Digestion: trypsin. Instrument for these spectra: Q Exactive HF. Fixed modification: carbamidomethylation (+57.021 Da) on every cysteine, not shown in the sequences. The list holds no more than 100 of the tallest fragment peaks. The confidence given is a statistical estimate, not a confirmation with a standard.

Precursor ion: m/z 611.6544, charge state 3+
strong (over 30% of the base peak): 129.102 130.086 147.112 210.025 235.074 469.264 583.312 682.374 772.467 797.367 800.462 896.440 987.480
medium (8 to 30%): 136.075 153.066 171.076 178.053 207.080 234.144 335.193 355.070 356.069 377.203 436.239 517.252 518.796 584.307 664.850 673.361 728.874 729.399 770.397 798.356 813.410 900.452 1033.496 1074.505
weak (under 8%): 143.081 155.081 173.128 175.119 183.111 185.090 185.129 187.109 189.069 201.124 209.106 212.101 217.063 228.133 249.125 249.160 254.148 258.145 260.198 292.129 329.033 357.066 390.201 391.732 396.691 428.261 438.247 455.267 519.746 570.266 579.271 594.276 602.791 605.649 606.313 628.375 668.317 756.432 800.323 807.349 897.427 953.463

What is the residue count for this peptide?
Length: 16 residues.

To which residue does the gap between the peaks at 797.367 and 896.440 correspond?
The observed gap, 99.073, agrees with the residue mass of valine (V), 99.068.

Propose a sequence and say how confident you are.
RGITISTAHVEYQTEK [99%]

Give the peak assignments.
583.312 b11(2+); 800.462 b8; 469.264 b9(2+); 129.102 y1-18; 147.112 y1; 797.367 y6; 130.086 y1-17; 896.440 y7; 772.467 a8; 517.252 y8(2+); 136.075 Y immonium; 728.874 b13(2+); 377.203 y3; 664.850 b12(2+); 1033.496 y8; 518.796 b10(2+); 770.397 b14-18(2+); 668.317 y5; 258.145 y2-18; 201.124 int(IS); 173.128 int(IS-28); 605.649 parent-18(3+); 428.261 b4; 628.375 b6; 183.111 int(IS-18); 292.129 int(YQ); 391.732 b8-18(2+)

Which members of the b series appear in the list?
b4, b6, b8, b9, b10, b11, b12 and b13.

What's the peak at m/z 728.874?
The ion b13(2+) accounts for m/z 728.874: the first 13 residues (RGITISTAHVEYQ), charge 2+.

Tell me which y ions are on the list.
y1, y3, y5, y6, y7 and y8.

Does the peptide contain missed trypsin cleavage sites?
Count: 1. Location: after R1.